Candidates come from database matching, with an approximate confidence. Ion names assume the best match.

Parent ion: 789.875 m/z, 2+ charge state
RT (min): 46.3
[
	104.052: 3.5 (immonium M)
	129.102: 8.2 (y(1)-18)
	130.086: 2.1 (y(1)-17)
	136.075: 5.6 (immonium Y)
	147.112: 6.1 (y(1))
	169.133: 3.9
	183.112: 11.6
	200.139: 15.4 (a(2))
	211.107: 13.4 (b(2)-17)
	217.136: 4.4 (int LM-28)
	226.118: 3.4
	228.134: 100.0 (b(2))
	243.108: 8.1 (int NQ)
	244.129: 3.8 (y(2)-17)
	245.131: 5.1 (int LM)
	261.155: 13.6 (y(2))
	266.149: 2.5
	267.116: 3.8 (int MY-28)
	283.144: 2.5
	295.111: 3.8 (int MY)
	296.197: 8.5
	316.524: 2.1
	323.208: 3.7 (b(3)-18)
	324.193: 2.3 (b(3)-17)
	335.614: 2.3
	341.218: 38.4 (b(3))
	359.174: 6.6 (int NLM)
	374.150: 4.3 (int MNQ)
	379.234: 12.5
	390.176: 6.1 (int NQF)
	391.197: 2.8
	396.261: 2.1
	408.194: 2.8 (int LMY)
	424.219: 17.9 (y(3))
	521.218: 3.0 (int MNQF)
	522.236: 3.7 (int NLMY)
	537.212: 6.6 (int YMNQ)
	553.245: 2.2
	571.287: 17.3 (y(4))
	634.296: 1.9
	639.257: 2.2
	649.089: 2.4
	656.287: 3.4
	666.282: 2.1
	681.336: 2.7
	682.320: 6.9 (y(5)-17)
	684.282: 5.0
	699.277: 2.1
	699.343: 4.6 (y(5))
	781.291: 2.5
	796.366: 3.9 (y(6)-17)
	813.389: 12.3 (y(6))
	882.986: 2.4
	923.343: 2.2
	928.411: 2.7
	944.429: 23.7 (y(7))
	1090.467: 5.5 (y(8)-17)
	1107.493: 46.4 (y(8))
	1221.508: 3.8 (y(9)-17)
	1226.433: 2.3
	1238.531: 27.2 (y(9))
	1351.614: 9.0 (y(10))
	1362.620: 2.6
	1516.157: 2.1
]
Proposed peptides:
- LNLMYMNQFYNK (confident)
Formula: C72H107N17O19S2; Calculated mass: 1577.7371 Da; Explained intensity: 83%; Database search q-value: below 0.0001; Neutral mass: 1577.735 Da; Order not fixed by the main ion series: L1-N2

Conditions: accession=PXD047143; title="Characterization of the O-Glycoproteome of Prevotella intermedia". The sample originates from Prevotella intermedia ATCC 25611 = DSM 20706. Prevotella intermedia was fractionated into membrane, soluble, detergent-extracted inner membrane and outer membrane vesicle samples to characterise its O-glycoproteome. Some membrane and vesicle samples were partially deglycosylated with trifluoromethanesulfonic acid. Proteins were separated by SDS-PAGE into 12 gel segments, digested and analysed by LC-MS/MS. Recorded for this sample: strain: ATCC 25611. Digested with trypsin. Spectra from Orbitrap Fusion Lumos.